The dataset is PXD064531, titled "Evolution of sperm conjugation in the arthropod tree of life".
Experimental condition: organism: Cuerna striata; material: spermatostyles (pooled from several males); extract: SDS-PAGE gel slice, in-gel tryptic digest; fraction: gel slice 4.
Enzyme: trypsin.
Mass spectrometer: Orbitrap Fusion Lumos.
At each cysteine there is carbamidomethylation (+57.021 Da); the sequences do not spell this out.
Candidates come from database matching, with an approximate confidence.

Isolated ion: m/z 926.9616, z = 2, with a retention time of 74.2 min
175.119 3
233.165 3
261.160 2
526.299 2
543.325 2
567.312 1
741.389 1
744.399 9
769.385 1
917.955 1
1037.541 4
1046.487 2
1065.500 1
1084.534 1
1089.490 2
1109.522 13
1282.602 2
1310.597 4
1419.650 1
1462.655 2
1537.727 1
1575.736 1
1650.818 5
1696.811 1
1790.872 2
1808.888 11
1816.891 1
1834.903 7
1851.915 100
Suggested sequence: no reliable match